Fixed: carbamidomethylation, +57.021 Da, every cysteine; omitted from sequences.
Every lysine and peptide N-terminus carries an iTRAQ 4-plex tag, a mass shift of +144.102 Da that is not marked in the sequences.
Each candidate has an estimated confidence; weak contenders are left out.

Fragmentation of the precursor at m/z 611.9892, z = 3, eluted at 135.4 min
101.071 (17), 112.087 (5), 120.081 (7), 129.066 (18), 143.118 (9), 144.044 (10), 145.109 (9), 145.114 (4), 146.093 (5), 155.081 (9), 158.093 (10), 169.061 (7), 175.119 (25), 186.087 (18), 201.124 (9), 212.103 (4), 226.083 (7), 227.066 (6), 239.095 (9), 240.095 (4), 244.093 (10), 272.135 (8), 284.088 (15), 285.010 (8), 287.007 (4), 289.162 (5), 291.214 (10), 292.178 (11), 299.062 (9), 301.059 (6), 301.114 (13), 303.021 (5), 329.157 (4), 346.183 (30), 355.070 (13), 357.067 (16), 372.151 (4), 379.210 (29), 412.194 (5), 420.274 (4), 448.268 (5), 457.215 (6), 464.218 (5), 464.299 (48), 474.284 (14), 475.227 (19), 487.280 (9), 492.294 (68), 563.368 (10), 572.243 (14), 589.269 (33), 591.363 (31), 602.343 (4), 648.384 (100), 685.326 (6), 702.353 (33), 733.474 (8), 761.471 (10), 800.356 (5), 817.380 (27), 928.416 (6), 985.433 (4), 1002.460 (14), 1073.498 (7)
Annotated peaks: y1 = 175.12, y2 = 289.16, y3 = 346.18, y4 = 475.23, y5 = 589.27, y6 = 702.35, y7 = 817.38, y9 = 1002.46, y10 = 1073.50, b1 = 292.18, b2 = 379.21, b3 = 492.29, b4 = 591.36, b5 = 648.38, b6 = 761.47, y1-17 = 158.09, y2-17 = 272.14, y3-17 = 329.16, y4-18 = 457.22, y5-17 = 572.24, y6-17 = 685.33, y7-17 = 800.36, y8-17 = 928.42, y8-18^2+ = 464.22, y9-17 = 985.43, b3-18 = 474.28, a3 = 464.30, a4 = 563.37, a6 = 733.47, int. AG = 129.07, int. GQ = 186.09, int. SL = 201.12, int. QD = 244.09, int. GQD = 301.11, int. AGQD = 372.15, Q immonium = 101.07, R-17 immonium = 112.09, F immonium = 120.08, cleaved tag = 145.11
ID: FSLVGIAGQDLNEGNR
Estimated probability: 99%
Molecular formula: C76[13C]3H128N23[15N]O26; Cleavages seen: 14 of 15; Protein's organism: Mus musculus; Stretches of unproven order: G8-Q9

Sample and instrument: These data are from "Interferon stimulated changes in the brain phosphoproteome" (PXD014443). organism=Mus musculus. The digesting enzyme was trypsin. Run on Q Exactive.